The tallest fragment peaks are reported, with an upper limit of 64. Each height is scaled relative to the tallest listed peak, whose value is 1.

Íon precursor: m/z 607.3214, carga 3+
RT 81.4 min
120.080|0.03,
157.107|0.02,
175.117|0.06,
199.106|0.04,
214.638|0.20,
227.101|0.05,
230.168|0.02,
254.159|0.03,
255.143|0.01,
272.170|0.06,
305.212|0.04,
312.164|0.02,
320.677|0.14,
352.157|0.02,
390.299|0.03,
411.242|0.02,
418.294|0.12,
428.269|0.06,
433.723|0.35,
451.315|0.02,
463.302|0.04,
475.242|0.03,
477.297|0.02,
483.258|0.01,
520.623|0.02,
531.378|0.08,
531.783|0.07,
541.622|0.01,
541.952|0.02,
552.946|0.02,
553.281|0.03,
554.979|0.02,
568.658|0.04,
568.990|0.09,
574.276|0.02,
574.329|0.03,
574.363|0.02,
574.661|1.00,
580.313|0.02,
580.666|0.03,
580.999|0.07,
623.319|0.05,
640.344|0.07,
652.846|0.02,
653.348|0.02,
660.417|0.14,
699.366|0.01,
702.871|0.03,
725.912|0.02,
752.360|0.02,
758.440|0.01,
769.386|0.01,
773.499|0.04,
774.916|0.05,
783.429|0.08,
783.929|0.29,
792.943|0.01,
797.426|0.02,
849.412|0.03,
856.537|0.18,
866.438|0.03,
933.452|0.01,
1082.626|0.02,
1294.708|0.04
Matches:
1. [+304.2071]-ILELT[+79.9663]PEPDRPR (50%)
2. [+304.2071]-LLELT[+79.9663]PEPDRPR (50%)
Peak identities (best match): y1-H2O = 157.107 | y1 = 175.117 | int(PE-CO) = 199.106 | y3 2+ = 214.638 | int(PE) = 227.101 | y2-H2O = 254.159 | y2-NH3 = 255.143 | y2 = 272.170 | tag ion = 305.212 | y5-NH3 2+ = 312.164 | y5 2+ = 320.677 | a1 = 390.299 | y3-NH3 = 411.242 | b1 = 418.294 | y3 = 428.269 | y7 2+ = 433.723 | y8-H3PO4 2+ = 475.242 | b2 = 531.378 | y9-H3PO4 2+ = 531.783 | p-H3PO4 3+ = 574.661 | y5-NH3 = 623.319 | y5 = 640.344 | y11-H3PO4 2+ = 652.846 | y11-H3PO4 2+ isotope = 653.348 | b3 = 660.417 | b10-H3PO4 2+ = 725.912 | y6-NH3 = 752.360 | y6 = 769.386 | b4 = 773.499 | y7-NH3 = 849.412 | b5-H3PO4 = 856.537 | y7 = 866.438 | b7-H3PO4 = 1082.626 | b9-H3PO4 = 1294.708

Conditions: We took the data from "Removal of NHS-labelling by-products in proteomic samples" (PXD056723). The study covers Homo sapiens and Bos taurus. Sample details: strain: Expi293; material: cell line tryptic peptides; treatment: pooled quench conditions; extract: phosphopeptide enriched (Zr IMAC); pooled channels: Tris, hydroxylamine, methylamine quench. Enzyme used for proteolysis: trypsin. Recorded with HCD fragmentation (instrument: Orbitrap Ascend).